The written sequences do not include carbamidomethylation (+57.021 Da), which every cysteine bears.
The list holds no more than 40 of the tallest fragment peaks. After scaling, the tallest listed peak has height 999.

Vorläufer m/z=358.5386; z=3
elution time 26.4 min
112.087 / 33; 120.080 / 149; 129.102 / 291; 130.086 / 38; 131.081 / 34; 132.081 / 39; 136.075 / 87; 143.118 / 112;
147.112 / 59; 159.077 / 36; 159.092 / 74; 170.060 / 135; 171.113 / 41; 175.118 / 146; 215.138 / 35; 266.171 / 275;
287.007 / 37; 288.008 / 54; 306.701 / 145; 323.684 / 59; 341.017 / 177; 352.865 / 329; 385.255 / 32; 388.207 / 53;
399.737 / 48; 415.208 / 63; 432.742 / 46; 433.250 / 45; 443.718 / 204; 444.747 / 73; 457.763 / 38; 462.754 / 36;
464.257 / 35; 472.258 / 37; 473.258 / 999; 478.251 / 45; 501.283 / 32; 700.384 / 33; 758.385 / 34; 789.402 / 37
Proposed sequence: KGIEDSLRR
Estimated confidence: firm, 99%
Neutral mass: 1072.594 Da; Order not shown by the fragments: S6-R8
What each peak is: [(175.118, "y1"), (266.171, "y4(2+)"), (323.684, "y5(2+)"), (388.207, "y6(2+)"), (444.747, "y7(2+)"), (473.258, "y8(2+)"), (464.257, "y8-H2O(2+)"), (352.865, "p-NH3(3+)"), (143.118, "int GI-CO"), (171.113, "int GI"), (112.087, "R-NH3 immonium")]

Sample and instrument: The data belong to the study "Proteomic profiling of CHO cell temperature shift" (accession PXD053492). The sample derives from Cricetulus griseus. The study asks how lowering culture temperature changes the proteome of a monoclonal antibody-producing CHO-K1 cell line. Shake-flask cultures were grown at 37 °C, and after 48 h some flasks were shifted to 31 °C while the others stayed at 37 °C. Cells were sampled for label-free LC-MS/MS proteomics. Recorded for this sample: strain: CHO-K1 (monoclonal antibody producing); material: cells; medium: SFM-II; treatment: 37 °C (no shift). Protease: trypsin. Which instrument and fragmentation? Orbitrap Eclipse and HCD.